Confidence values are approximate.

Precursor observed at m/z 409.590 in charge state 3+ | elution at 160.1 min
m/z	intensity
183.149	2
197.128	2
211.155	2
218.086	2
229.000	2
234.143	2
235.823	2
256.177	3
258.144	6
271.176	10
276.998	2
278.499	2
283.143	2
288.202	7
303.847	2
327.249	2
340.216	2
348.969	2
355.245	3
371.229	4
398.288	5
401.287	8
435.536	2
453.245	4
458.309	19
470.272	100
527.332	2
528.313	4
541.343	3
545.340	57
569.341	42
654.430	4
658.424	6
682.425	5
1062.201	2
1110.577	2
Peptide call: RVVDVLSGILR 0.99
Calculated monoisotopic mass: 1225.7507 Da
Cleavages seen: 8 of 10
From protein: Exopolyphosphatase, putative (CT1713, Q8KBS0)
Protein positions: 444-454
Species: Chlorobaculum tepidum
Order not fixed by the main ion series: R1-V2, L10-R11
Labelled peaks:
183.149	2	?
197.128	2	?
211.155	2	?
218.086	2	?
229.000	2	?
234.143	2	?
235.823	2	?
256.177	3	b2
258.144	6	LSG internal
271.176	10	y2-NH3
276.998	2	?
278.499	2	?
283.143	2	?
288.202	7	y2
303.847	2	?
327.249	2	a3
340.216	2	?
348.969	2	?
355.245	3	b3
371.229	4	LSGI internal
398.288	5	?
401.287	8	y3
435.536	2	?
453.245	4	b4-NH3
458.309	19	y4
470.272	100	b4
527.332	2	y5-H2O
528.313	4	y5-NH3
541.343	3	a5
545.340	57	y5
569.341	42	b5
654.430	4	a6
658.424	6	y6
682.425	5	b6
1062.201	2	?
1110.577	2	?

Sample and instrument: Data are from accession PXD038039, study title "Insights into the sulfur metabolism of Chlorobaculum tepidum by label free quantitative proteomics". Sample: Chlorobaculum tepidum TLS. Sample details: material: whole cell lysate; time: 40 hours post incubation. The peptides result from digestion with trypsin. Peptide fragmentation: HCD.